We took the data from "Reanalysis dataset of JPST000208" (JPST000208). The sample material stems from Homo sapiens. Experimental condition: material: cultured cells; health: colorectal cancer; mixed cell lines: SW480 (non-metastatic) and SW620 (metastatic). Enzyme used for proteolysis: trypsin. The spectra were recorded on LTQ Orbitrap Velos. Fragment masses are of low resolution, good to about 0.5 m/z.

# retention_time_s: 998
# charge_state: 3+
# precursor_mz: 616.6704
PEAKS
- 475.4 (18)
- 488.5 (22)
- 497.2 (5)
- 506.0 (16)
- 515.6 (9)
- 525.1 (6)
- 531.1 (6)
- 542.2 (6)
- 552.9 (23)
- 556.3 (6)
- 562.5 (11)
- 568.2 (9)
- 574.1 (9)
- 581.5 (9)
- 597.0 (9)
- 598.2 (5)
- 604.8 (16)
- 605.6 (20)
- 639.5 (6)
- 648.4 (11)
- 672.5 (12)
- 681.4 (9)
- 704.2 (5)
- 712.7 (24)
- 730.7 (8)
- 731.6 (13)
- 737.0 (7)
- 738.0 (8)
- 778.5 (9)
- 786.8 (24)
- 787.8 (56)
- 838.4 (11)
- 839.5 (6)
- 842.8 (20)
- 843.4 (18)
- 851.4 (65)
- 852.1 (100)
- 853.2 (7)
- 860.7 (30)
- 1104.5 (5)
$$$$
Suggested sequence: (pyro)-QLAEKREHEKEVLQK [confident, 99%]
Mods: cyclisation to pyroglutamate on the N-terminus
Chemical formula: C80H134N24O26
Error: -0.4 ppm
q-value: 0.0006
Protein's organism: Homo sapiens
Order taken from the database: Q1-L2, A3-E4, R6-E7, K10-V12
Peaks accounted for: b14++ at 851.4; b13++ at 787.8; y11++ at 712.7; b9++ at 552.9; b8++ at 488.5; y11+++ at 475.4; y8++ at 506.0; b11-H2O++ at 672.5; b7 at 838.4; y10++ at 648.4; b11++ or a6 at 681.4; b14+++ at 568.2; b13-H2O++ at 778.5; b12++ at 730.7; b7 13C at 839.5; y13+++ at 542.2; y10-H2O++ at 639.5; b9 at 1104.5; y5-H2O at 598.2